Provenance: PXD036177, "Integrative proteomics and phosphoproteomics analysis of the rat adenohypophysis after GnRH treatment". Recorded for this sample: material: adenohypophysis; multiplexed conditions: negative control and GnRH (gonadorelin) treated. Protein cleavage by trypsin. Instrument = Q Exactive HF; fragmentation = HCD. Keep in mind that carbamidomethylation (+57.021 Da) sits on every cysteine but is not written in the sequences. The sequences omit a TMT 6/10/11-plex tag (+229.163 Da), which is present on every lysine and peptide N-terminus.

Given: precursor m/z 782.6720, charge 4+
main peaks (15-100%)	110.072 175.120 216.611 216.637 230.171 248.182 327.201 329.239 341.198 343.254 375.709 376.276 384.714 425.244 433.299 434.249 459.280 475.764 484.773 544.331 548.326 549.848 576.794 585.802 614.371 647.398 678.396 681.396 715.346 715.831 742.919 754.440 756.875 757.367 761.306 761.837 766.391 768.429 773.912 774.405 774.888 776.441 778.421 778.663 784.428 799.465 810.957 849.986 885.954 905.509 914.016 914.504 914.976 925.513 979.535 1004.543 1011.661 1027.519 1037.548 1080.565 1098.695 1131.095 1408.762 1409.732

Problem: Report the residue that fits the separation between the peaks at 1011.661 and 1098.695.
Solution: Observed difference: 87.034. Matching residue: serine (S). Residue mass: 87.032.

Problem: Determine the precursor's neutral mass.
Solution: Taking the proton mass 1.00728 off the m/z and then multiplying by 4 gives 3126.659 Da.

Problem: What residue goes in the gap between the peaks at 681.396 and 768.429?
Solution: Spacing 87.033 -> serine (S), residue mass 87.032.

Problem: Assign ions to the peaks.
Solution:
y1: 175.120
y7: 1011.661
y8: 1098.695
y8^2: 549.848
y9^2: 614.371
y10^2: 678.396
y11^2: 742.919
y12^2: 799.465
y13^2: 849.986
y14^2: 914.016
y15^2: 979.535
y17^2: 1080.565
y18^2: 1131.095
b4: 544.331
b5: 681.396
b5^2: 341.198
b6: 768.429
b6^2: 384.714
b7^2: 434.249
b8^2: 484.773
b10^2: 585.802
b12^2: 715.346
y14-NH3^2: 905.509
b6-H2O^2: 375.709
b7-H2O^2: 425.244
b8-H2O^2: 475.764
b10-H2O^2: 576.794
b13-H2O^2: 756.875
b13-NH3^2: 757.367
p-NH3^4: 778.421
imm(H): 110.072
intact tag: 230.171

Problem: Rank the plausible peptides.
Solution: GGISHSVTSDMQTIEQESPTLAKPR
Confidence: confident

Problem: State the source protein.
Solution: ADP-ribosylation factor GTPase-activating protein 3 (Arfgap3, Q4KLN7), residues 315 to 339.

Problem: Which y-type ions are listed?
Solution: y1, y7, y8, y9, y10, y11, y12, y13, y14, y15, y17 and y18.

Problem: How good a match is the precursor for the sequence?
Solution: Theoretical m/z 782.6669; mass error +6.5 ppm.

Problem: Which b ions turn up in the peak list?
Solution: b4, b5, b6, b7, b8, b10 and b12.